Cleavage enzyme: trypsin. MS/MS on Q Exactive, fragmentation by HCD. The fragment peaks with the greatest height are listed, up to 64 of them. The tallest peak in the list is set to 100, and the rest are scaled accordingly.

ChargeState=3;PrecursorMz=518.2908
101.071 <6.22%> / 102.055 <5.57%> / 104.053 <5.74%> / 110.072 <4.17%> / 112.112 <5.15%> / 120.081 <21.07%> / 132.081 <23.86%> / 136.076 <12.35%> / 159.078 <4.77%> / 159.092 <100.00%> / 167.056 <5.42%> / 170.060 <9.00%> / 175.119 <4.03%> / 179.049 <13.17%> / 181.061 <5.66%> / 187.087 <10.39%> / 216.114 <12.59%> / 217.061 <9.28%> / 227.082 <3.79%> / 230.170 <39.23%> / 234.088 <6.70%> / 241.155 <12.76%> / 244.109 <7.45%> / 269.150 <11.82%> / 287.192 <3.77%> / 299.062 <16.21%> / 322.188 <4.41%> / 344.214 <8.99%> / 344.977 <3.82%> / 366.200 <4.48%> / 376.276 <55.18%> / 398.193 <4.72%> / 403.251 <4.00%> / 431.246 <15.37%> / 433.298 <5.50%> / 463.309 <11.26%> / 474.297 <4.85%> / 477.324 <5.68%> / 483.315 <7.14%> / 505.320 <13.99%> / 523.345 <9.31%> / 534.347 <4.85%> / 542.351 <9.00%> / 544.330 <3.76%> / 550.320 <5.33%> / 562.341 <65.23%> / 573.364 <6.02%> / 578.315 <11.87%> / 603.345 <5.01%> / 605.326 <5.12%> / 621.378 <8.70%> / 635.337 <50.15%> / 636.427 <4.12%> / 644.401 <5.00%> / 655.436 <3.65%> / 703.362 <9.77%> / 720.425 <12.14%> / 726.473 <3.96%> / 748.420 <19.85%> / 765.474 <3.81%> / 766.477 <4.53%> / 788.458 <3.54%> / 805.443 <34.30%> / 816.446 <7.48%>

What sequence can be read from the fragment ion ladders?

Converting the precursor at m/z 518.2908 (3+) to neutral mass gives 1551.851 Da.

y ions in order from the C-terminus, measured from water plus a proton (19.018):
y1 376.276: +357.258 = K(+229.16)
y2 505.320: +129.044 = E
y3 562.341: +57.021 = G
From the last y ion to the whole peptide (MH+): 990.52 = residues left unassigned

b ions: N-terminus first, starting mass one proton (1.007):
b1 344.214: +343.207 = N with the terminal +229.16
b2 431.246: +87.032 = S
b3 578.315: +147.069 = F
b4 635.337: +57.022 = G
b5 748.420: +113.083 = L/I
b6 805.443: +57.023 = G

From b 805.443, y 562.341 and the neutral mass: 186.08 = W

For the matched peptide, (tmt)-NSFGLGWGEK(tmt), the calculated mass is 1551.845 Da. Caveat: nothing in these steps tells L from I.

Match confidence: very strong, 99%
Peak annotations: 102.055 -> imm(E) | 120.081 -> imm(F) | 159.092 -> imm(W) | 216.114 -> internal-GW-CO | 230.170 -> intact tag | 244.109 -> internal-GW | 344.214 -> b1 | 366.200 -> y4-NH3²⁺ | 376.276 -> y1 | 403.251 -> a2 | 431.246 -> b2 | 505.320 -> y2 | 544.330 -> y3-H2O | 550.320 -> a3 | 562.341 -> y3 | 578.315 -> b3 | 605.326 -> y9²⁺ | 635.337 -> b4 | 720.425 -> a5 | 748.420 -> b5 | 805.443 -> b6